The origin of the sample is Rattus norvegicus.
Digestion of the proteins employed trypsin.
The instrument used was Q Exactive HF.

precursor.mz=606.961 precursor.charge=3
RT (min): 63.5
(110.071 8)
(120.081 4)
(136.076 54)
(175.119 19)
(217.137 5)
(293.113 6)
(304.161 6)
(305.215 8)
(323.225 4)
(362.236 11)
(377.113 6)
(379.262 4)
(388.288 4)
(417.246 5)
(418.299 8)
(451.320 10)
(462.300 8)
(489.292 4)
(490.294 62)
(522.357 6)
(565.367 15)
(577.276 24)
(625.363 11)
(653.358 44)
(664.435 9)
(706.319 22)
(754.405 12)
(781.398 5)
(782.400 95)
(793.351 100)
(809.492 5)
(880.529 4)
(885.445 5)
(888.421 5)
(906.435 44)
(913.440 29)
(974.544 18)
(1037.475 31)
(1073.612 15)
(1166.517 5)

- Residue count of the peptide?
  12 residues long.

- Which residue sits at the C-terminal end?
  R, that is, arginine.

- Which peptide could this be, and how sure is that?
    [TMTpro]-GQYEMLSEC[Carbamidomethyl]LER (prob. 99%)

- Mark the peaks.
  793.351	y6
782.400	b4
490.294	b2
136.076	immonium Y
653.358	b3
906.435	y7
1037.475	y8
913.440	b5
577.276	y4
706.319	y5
175.119	y1
754.405	a4
362.236	b1
625.363	a3
305.215	cleaved tag
462.300	a2
293.113	int. YE
377.113	int. SEC[Carbamidomethyl]
304.161	y2
885.445	a5
1166.517	y9
888.421	y7-H2O
417.246	y3

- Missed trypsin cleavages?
  No missed cleavages.

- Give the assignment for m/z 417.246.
  At m/z 417.246 the ion is y3, which denotes the last 3 residues (LER), charge 1+.

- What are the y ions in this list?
  y1, y2, y3, y4, y5, y6, y7, y8 and y9.